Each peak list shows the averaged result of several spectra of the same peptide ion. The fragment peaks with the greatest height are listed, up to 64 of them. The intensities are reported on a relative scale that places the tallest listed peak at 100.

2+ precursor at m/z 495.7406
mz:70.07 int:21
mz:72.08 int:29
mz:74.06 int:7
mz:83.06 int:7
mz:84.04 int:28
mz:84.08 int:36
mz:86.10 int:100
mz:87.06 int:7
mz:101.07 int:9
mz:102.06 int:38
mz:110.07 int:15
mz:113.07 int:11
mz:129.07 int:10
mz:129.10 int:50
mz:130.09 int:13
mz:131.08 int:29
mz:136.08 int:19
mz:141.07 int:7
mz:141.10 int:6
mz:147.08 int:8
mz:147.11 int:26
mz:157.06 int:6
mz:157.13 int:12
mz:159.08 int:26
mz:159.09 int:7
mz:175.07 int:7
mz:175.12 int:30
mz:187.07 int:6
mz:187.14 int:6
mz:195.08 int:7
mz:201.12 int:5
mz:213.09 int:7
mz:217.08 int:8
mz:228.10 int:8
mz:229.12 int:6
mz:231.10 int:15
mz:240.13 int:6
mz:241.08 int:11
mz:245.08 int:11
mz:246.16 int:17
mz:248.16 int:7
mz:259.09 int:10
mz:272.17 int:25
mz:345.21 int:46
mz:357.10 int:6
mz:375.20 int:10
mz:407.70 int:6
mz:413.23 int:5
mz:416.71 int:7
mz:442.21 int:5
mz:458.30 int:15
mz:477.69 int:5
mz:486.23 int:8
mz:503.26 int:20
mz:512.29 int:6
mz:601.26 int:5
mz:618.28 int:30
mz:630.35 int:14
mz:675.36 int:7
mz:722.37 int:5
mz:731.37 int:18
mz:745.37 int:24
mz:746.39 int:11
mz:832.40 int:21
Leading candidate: ASSN(deam)GDLPTK (0.99)
Calculated mass: 989.4666 Da
From protein: Mechanosensitive channel MscK (mscK, P77338)
Taxon: Escherichia coli
Stretches of unproven order: A1-S2, G5-D6
Annotated peaks:
mz,ion
147.11,y1
248.16,y2
345.21,y3
458.30,y4
630.35,y6
745.37,y7
832.40,y8
416.71,y8 2+
159.08,b2
129.10,y1-H2O
130.09,y1-NH3
407.70,y8-H2O 2+
141.07,b2-H2O
228.10,b3-H2O
131.08,a2
70.07,immonium P
74.06,immonium T
84.08,immonium K-NH3
86.10,immonium L/I
746.39,y7 isotope

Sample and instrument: Species of origin: Escherichia coli. Acquired with HCD fragmentation.